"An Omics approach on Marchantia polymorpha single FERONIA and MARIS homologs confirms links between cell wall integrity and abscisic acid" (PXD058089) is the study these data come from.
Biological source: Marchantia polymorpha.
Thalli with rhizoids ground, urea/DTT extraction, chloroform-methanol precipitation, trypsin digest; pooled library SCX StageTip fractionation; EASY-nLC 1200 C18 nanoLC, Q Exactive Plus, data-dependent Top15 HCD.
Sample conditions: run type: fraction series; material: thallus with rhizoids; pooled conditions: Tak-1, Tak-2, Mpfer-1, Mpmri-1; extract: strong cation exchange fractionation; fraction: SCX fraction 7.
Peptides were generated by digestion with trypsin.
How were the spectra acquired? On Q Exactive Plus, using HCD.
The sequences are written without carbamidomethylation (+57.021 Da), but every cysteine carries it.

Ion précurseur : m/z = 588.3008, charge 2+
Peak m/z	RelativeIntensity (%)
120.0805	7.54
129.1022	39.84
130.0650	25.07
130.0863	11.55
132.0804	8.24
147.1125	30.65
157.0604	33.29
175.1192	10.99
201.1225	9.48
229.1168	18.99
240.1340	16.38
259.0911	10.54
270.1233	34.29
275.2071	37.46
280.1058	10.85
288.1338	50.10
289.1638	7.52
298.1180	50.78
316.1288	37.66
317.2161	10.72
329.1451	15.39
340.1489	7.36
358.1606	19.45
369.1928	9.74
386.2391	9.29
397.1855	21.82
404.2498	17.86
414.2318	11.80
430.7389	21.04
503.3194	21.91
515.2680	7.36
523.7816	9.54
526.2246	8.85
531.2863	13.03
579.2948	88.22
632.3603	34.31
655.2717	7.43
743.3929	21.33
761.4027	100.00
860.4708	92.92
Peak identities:
147.1125  y1 +K
275.2071  y2 +K
404.2498  y3 +E
503.3194  y4 +V
632.3603  y5 +E
761.4027  y6 +E
860.4708  y7 +V
430.7389  y7^2+
523.7816  y8^2+ +W
316.1288  b2 +EW
129.1022  y1-H2O
130.0863  y1-NH3
386.2391  y3-H2O
743.3929  y6-H2O
515.2680  y8-NH3^2+
298.1180  b2-H2O
397.1855  b3-H2O
526.2246  b4-H2O
655.2717  b5-H2O
288.1338  a2
579.2948  precursor-H2O^2+
201.1225  int. VE-CO
229.1168  int. VE
259.0911  int. EE
340.1489  int. VEE-H2O
358.1606  int. VEE
Best hit: EWVEEVEKK (prob. 99%)
Molecular formula: C53H82N12O18 | Calculated monoisotopic mass: 1174.5870 Da | Matched intensity: 79% | Order taken from the database: none